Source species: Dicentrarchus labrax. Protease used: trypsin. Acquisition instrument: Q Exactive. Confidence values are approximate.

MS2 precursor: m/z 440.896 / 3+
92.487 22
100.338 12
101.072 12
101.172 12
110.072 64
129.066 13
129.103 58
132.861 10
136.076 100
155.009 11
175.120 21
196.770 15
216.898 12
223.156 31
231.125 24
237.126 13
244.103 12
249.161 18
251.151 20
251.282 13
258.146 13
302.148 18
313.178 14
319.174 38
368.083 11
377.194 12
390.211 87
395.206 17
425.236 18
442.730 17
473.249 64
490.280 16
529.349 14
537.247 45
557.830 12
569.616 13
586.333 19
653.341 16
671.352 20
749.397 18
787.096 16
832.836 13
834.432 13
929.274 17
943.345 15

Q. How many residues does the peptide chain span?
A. Number of residues: 11.

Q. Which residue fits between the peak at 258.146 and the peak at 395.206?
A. Peak-to-peak difference 137.060; matches histidine (H), residue mass 137.059.

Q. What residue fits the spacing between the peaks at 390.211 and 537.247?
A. Taking the difference yields 147.036, in agreement with methionine (M) with oxidation, residue mass 147.035.

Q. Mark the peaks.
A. 175.120 -> y1 +R, 319.174 -> y3 +SG, 390.211 -> y4 +A, 537.247 -> y5 +M[+15.9949], 258.146 -> b2 +EK, 395.206 -> b3 +H, 671.352 -> b5 +IY, 302.148 -> y3-NH3, 473.249 -> y5-CH4SO, 586.333 -> y6-CH4SO, 749.397 -> y7-CH4SO, 377.194 -> b3-H2O, 490.280 -> b4-H2O, 653.341 -> b5-H2O, 223.156 -> int HI-CO, 251.151 -> int HI, 110.072 -> imm H, 136.076 -> imm Y

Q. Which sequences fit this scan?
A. EKHIYLM[+15.9949]ASGR
Confidence in the match: 0.99

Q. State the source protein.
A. Aspartate aminotransferase (got1, A0A8C4GSH3), residues 380 to 390.

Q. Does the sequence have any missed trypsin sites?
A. After K2; 1 in total.

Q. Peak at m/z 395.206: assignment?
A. At m/z 395.206: b3, corresponding to the first 3 residues (EKH), charge 1+.

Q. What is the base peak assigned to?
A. The signal at m/z 136.076 corresponds to imm Y, namely the immonium ion of tyrosine.